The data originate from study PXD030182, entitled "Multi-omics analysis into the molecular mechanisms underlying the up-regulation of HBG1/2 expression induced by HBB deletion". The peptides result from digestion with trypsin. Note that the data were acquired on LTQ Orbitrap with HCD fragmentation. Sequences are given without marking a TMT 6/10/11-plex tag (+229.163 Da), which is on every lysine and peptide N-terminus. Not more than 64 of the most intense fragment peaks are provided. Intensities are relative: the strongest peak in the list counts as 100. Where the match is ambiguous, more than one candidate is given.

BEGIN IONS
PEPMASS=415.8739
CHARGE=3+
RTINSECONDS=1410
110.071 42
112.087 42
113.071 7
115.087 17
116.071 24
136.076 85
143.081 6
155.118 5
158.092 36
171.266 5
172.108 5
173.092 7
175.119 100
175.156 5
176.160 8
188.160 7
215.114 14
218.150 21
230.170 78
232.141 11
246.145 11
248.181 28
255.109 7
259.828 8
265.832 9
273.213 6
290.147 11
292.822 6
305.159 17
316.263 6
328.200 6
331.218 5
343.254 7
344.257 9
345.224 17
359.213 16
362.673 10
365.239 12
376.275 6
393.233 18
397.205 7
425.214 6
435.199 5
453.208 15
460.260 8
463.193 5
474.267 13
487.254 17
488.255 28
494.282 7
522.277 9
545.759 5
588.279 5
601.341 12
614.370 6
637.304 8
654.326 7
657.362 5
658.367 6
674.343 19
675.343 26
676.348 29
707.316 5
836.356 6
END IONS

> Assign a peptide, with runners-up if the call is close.
1) YEDRYDR (99%)

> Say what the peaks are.
175.119 y_1
136.076 Imm-Y
230.170 intact tag
112.087 Imm-R-NH3
158.092 y_1-NH3
393.233 b_1
305.159 y_4²⁺
453.208 y_3
365.239 a_1
290.147 y_2
362.673 y_5²⁺
522.277 b_2
637.304 b_3
494.282 a_2
397.205 b_4²⁺
836.356 y_6-NH3
435.199 y_3-H2O
707.316 y_5-NH3

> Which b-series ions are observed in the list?
b1, b2, b3 and b4.

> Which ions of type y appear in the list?
y1, y2, y3, y4 and y5.